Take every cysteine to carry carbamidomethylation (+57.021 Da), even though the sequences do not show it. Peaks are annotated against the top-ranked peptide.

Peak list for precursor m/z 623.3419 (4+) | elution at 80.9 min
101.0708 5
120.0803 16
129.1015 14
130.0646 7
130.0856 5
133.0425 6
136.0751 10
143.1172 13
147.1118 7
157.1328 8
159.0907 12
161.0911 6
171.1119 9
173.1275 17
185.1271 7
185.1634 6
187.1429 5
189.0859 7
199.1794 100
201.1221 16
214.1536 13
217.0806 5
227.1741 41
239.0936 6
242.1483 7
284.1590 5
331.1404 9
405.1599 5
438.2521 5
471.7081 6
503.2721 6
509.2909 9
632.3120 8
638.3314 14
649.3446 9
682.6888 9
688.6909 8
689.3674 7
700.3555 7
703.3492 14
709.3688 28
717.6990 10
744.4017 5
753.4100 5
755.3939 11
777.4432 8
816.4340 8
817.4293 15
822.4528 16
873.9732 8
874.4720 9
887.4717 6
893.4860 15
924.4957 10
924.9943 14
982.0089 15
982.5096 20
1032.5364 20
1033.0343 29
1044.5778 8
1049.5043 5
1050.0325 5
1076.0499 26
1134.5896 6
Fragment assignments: 129.10 [y1-H2O], 130.09 [y1-NH3], 147.11 [y1], 159.09 [imm W], 161.09 [int. ST-CO], 173.13 [int. LS-CO], 189.09 [int. ST], 199.18 [a2], 201.12 [int. LS], 217.08 [int. TD], 227.17 [b2], 405.16 [int. STDT], 649.34 [y5], 688.69 [y17^3], 717.70 [y18^3], 755.39 [y19^3], 777.44 [y6], 817.43 [y13^2], 873.97 [y14^2], 874.47 [y14^2 iso1], 924.50 [y15^2], 924.99 [y15^2 iso1], 982.01 [y16^2], 982.51 [y16^2 iso1], 1032.54 [y17^2], 1033.03 [y17^2 iso1], 1076.05 [y18^2], 1134.59 [y9]
Peptide call: LILSTDTLEELKEIDKGMWKK - 0.99
Mods: none
Elemental formula: C112H188N26O35S
Monoisotopic mass: 2489.3451 Da
Mass error: -2.7 ppm
Intensity explained: 59%
Bond coverage: 11 of 20
Protein: Ubiquinol-cytochrome c reductase complex assembly factor 2 (UQCC2, Q9BRT2)

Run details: Organism of origin: Homo sapiens. Sample details: extract: whole proteome; method: triplex SILAC (light/medium/heavy), basic reversed-phase fractionation, Q Exactive; silac mix: light lenalidomide 1 uM, medium lenalidomide 10 uM, heavy DMSO; fraction: 22. Proteins were cut into peptides with trypsin. Dissociation method: HCD.